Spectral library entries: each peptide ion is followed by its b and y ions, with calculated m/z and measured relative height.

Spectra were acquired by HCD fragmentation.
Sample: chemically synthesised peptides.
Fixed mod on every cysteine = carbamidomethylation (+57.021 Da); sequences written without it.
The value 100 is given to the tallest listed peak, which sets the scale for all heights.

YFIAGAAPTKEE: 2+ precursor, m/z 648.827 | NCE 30
148.060(4) [y1+]|277.103(2) [y2+]|311.139(100) [b2+]|405.198(14) [y3+]|424.223(24) [b3+]|493.761(1) [y10++]|495.260(5) [b4+]|506.246(4) [y4+]
552.282(3) [b5+]|603.298(64) [y5+]|623.319(5) [b6+]|674.336(29) [y6+]|694.356(3) [b7+]|745.373(7) [y7+]|802.394(49) [y8+]|873.431(62) [y9+]
986.515(35) [y10+]|1133.584(3) [y11+]|1149.594(2) [b11+]

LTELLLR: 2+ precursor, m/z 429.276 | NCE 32
175.119(23) [y1+]|215.139(18) [b2+]|288.203(12) [y2+]|344.182(7) [b3+]|401.287(23) [y3+]|457.266(2) [b4+]|514.371(48) [y4+]|643.414(100) [y5+]
744.461(67) [y6+]

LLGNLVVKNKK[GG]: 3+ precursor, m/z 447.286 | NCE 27
227.175(7) [b2+]|261.156(4) [y1+]|365.732(2) [y5++]|389.251(2) [y2+]|398.240(2) [b4+]|415.266(3) [y6++]|471.808(4) [y7++]|503.294(5) [y3+]
528.830(8) [y8++]|557.341(100) [y9++]|613.883(58) [y10++]|631.389(10) [y4+]|730.457(20) [y5+]|829.525(10) [y6+]|942.609(1) [y7+]

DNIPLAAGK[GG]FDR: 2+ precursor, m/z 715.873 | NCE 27
175.119(3) [y1+]|230.077(69) [b2+]|343.161(11) [b3+]|437.214(2) [y3+]|439.728(1) [y7++]|440.214(2) [b4+]|496.270(2) [y8++]|544.796(100) [y9++]
553.298(1) [b5+]|601.338(7) [y10++]|624.335(2) [b6+]|679.352(1) [y4+]|695.372(2) [b7+]|736.374(13) [y5+]|807.411(16) [y6+]|878.448(21) [y7+]
991.532(7) [y8+]|1088.585(80) [y9+]

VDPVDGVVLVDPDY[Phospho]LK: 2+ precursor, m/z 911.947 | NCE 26
147.113(4) [y1+]|215.103(1) [b2+]|260.197(5) [y2+]|312.155(42) [b3+]|411.224(8) [b4+]|503.227(8) [y3+]|526.251(7) [b5+]|583.272(17) [b6+]
618.253(1) [y4+]|682.341(61) [b7+]|715.306(79) [y5+]|781.409(33) [b8+]|804.900(100) [y14++]|830.333(69) [y6+]|862.413(4) [y15++]|894.493(31) [b9+]
929.402(45) [y7+]|993.562(14) [b10+]|1042.486(71) [y8+]|1108.589(4) [b11+]|1141.554(82) [y9+]|1240.622(8) [y10+]|1297.644(25) [y11+]|1412.671(27) [y12+]
1511.739(1) [y13+]

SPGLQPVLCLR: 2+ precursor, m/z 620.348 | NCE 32
175.119(4) [y1+]|185.092(9) [b2+]|242.114(25) [b3+]|288.203(2) [y2+]|355.198(13) [b4+]|379.223(3) [y6++]|448.234(5) [y3+]|483.256(12) [b5+]
561.318(5) [y4+]|576.832(8) [y10++]|660.386(3) [y5+]|757.439(100) [y6+]|885.497(28) [y7+]|998.582(4) [y8+]|1055.603(12) [y9+]

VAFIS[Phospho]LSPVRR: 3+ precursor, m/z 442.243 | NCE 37
171.113(46) [b2+]|175.119(100) [y1+]|264.174(26) [y4++]|307.690(23) [y5++]|364.232(28) [y6++]|527.341(27) [y4+]|614.373(20) [y5+]

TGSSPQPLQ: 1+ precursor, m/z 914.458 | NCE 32
147.076(24) [y1+]|159.076(3) [b2+]|260.160(11) [y2+]|333.140(8) [b4+]|357.213(100) [y3+]|430.193(7) [b5+]|558.252(16) [b6+]|582.325(34) [y5+]
655.305(4) [b7+]|768.389(7) [b8+]